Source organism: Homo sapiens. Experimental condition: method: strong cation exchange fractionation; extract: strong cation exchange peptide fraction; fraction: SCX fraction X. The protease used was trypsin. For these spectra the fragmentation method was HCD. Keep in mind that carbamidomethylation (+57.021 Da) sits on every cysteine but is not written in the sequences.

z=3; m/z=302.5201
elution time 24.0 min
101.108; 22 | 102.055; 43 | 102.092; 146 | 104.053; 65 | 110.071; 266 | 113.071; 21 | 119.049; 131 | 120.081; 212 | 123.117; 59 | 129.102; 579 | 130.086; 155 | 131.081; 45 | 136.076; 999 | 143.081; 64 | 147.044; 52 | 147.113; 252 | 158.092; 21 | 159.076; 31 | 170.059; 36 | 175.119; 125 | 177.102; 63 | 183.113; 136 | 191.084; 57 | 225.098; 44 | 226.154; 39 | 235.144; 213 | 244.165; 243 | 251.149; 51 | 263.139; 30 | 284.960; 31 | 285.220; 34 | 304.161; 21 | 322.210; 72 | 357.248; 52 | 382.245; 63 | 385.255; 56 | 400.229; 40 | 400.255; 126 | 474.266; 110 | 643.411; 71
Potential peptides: {"YVGTKLPK": "almost certain, 98%"}
Modifications: none | Elemental formula: C43H72N10O11 | Intensity explained: 60% | Bond coverage: 4 of 7 | From protein: A-kinase anchor protein 8-like (AKAP8L, Q9ULX6) | Protein positions: 419-426 | Taxon: Homo sapiens | Stretches of unproven order: Y1-V2, G3-K5
Peak labels: 101.108 -> imm K, 129.102 -> y1-H2O, 130.086 -> y1-NH3, 131.081 -> GT-CO internal, 136.076 -> imm Y, 147.113 -> y1, 159.076 -> GT internal, 226.154 -> y2-H2O, 235.144 -> a2, 244.165 -> y2, 263.139 -> b2, 322.210 -> y6(2+), 357.248 -> y3, 400.255 -> GTKL internal, 643.411 -> y6